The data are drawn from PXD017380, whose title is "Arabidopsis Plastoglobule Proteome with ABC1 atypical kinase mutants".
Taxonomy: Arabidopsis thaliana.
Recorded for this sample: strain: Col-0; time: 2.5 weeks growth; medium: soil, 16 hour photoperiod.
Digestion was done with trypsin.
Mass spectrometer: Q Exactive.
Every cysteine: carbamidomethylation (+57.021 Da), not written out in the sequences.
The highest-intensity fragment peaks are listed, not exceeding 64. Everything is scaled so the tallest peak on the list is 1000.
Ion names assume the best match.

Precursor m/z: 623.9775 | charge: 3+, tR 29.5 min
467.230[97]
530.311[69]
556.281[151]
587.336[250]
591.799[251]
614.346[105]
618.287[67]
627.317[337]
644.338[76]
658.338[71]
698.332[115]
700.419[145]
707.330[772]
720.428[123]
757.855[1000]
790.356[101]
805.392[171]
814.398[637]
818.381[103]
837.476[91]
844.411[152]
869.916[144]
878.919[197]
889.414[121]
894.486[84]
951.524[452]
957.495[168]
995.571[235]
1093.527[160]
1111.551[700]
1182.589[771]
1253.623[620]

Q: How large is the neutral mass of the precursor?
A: The m/z less the proton mass (1.00728), all multiplied by 3, is 1868.911 Da.

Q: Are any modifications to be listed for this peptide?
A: Negative.

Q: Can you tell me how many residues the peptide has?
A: Number of residues: 17.

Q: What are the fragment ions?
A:
- 530.311: y4
- 556.281: y10++
- 587.336: y5
- 591.799: y11++
- 627.317: y12++
- 700.419: y6
- 707.330: y13++
- 757.855: y14++
- 805.392: y15-H2O++
- 814.398: y15++
- 837.476: y7
- 869.916: y16-H2O++
- 878.919: y16++
- 951.524: y9
- 1111.551: y10
- 1182.589: y11
- 1253.623: y12

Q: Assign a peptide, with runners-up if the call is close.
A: IEITCAACGGHLGHVFK, very strong, 99%